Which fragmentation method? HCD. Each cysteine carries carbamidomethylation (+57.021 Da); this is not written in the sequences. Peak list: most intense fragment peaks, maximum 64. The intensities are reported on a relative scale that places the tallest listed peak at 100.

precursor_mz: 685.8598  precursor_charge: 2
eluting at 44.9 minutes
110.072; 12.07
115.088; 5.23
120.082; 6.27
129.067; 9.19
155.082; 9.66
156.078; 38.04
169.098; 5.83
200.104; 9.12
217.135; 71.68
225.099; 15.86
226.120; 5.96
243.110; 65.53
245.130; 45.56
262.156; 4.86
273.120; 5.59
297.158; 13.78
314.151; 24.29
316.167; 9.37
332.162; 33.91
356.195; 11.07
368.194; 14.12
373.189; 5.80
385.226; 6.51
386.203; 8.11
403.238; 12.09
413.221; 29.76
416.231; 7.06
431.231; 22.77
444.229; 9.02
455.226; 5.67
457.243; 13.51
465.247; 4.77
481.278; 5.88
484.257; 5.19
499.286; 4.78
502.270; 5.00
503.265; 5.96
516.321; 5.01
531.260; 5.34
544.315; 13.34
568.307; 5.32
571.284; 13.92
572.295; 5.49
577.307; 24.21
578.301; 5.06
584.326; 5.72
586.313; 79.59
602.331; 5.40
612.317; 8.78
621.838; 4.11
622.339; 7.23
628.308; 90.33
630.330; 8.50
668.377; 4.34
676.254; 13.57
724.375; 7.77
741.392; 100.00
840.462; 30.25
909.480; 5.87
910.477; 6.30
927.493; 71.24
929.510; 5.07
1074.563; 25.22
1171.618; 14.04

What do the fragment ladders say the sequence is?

The precursor sits at m/z 685.8598 with charge 2+, so the neutral mass is 1369.705 Da.

y series, read from the C-terminus, beginning at water plus a proton (19.018):
y1 156.078: +137.060 = H
y2 243.110: +87.032 = S
y3 356.195: +113.085 = L/I
y4 457.243: +101.048 = T
y5 571.284: +114.041 = N
y6 628.308: +57.024 = G
y7 741.392: +113.084 = L/I
y8 840.462: +99.070 = V
y9 927.493: +87.031 = S
y10 1074.563: +147.070 = F
y11 1171.618: +97.055 = P
The whole peptide (MH+) lies 199.09 above the last y ion, matching possibly A + Q

b ladder, starting at 1.007 for a proton, read from the N-terminus:
b(n) 129.067: +128.060 = possibly Q, or A + G
b(n) 200.104: +71.037 = A
b(n) 297.158: +97.054 = P
b(n) 444.229: +147.071 = F
b(n) 531.260: +87.031 = S
b(n) 630.330: +99.070 = V

Combined: {128.060}APFSVLGNTLSH. These steps give only the mass of each gap. Any L could be I.

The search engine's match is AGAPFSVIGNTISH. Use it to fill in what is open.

128.060 = AG (calculated 128.059)
Its calculated mass is 1369.699 Da, and the precursor gives 1369.705.

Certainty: firm
Interpreted peaks:
| m/z | ion |
|---|---|
| 156.078 | y1 |
| 243.110 | y2 |
| 356.195 | y3 |
| 457.243 | y4 |
| 571.284 | y5 |
| 628.308 | y6 |
| 741.392 | y7 |
| 840.462 | y8 |
| 927.493 | y9 |
| 1074.563 | y10 |
| 1171.618 | y11 |
| 586.313 | y11^2 |
| 129.067 | b2 |
| 200.104 | b3 |
| 297.158 | b4 |
| 444.229 | b5 |
| 531.260 | b6 |
| 630.330 | b7 |
| 225.099 | y2-18 |
| 909.480 | y9-18 |
| 910.477 | y9-17 |
| 577.307 | y11-18^2 |
| 612.317 | b7-18 |
| 416.231 | a5 |
| 503.265 | a6 |
| 602.331 | a7 |
| 169.098 | int AP |
| 217.135 | int PF-28 |
| 226.120 | int GAP |
| 245.130 | int PF |
| 273.120 | int GNT |
| 314.151 | int PFS-18 |
| 316.167 | int APF |
| 332.162 | int PFS |
| 373.189 | int GAPF |
| 386.203 | int IGNT |
| 431.231 | int PFSV |
| 544.315 | int PFSVI |
| 110.072 | imm. H |
| 120.082 | imm. F |